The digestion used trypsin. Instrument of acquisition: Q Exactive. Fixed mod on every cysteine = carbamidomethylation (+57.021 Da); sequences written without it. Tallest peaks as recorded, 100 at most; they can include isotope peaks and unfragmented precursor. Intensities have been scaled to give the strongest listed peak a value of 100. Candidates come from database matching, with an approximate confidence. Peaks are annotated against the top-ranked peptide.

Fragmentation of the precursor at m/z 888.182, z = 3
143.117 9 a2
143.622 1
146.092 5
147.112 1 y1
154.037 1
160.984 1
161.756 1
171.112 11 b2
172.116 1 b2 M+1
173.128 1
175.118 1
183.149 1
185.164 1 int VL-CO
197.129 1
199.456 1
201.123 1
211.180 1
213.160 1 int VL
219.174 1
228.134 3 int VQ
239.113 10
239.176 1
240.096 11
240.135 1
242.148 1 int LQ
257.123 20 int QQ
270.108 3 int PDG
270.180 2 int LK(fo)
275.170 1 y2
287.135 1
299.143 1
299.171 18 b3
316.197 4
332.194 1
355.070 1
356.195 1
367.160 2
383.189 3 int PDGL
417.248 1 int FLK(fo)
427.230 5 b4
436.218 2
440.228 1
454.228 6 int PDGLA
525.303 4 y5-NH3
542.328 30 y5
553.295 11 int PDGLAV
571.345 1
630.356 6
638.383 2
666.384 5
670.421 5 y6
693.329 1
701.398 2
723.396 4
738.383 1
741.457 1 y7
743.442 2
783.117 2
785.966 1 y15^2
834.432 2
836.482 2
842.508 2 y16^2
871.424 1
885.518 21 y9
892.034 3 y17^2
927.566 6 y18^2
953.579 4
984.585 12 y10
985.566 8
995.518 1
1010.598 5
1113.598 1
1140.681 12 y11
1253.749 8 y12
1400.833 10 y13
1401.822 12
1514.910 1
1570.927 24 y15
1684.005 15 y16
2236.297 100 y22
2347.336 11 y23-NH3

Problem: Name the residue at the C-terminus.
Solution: K, lysine.

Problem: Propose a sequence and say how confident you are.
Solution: AVQQPDGLAVLGIFLK(fo)VGSAKPGLQK
Conf.: 90%
Other contenders: n/a

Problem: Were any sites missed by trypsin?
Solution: None present.

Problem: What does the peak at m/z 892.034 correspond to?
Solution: The ion y17^2 accounts for m/z 892.034: the last 17 residues (VLGIFLKVGSAKPGLQK), charge 2+.